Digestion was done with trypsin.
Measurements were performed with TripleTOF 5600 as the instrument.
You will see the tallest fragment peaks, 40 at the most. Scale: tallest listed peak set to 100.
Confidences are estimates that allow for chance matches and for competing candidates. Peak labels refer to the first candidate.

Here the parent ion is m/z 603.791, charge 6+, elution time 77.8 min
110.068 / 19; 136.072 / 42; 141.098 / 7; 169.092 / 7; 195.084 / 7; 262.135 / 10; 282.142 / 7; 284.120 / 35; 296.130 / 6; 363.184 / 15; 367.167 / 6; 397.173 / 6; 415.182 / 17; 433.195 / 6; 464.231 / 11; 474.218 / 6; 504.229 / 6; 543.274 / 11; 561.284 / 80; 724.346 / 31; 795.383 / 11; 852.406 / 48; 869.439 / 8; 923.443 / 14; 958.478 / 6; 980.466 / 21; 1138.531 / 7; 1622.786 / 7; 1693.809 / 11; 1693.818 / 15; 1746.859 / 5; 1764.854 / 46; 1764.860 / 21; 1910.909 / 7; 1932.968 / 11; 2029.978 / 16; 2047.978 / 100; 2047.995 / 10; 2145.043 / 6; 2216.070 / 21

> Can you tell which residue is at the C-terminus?
Lysine (K).

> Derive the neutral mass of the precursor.
Using (m/z − 1.00728) × 6, the mass is 3616.702 Da.

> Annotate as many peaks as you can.
* 262.135 = y2
* 284.120 = PAD internal
* 296.130 = b3
* 363.184 = y3
* 367.167 = b4
* 415.182 = PTTD internal
* 464.231 = y4
* 504.229 = b5
* 543.274 = y5-H2O
* 561.284 = y5
* 724.346 = y6
* 795.383 = y7
* 852.406 = y8
* 923.443 = y9
* 958.478 = b20-NH3++
* 980.466 = y10
* 1138.531 = y12
* 1622.786 = b16
* 1693.818 = b17
* 1746.859 = b18-H2O
* 1764.854 = b18
* 1932.968 = b20
* 2029.978 = b21-H2O
* 2047.978 = b21
* 2145.043 = b22
* 2216.070 = b23

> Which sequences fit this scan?
HGTAHTGPHGHHRPAAAAPADPAYTGTGAGAYPTTDK
Confidence: near certain

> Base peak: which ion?
m/z: 2047.978 | Ion: b21 | Description: the first 21 residues (HGTAHTGPHGHHRPAAAAPAD), charge 1+

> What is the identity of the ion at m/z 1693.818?
What appears at m/z 1693.818 is b17, namely the first 17 residues (HGTAHTGPHGHHRPAAA), charge 1+.

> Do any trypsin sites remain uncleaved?
No missed sites.

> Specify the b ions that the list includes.
b3, b4, b5, b16, b17, b18, b20, b21, b22 and b23.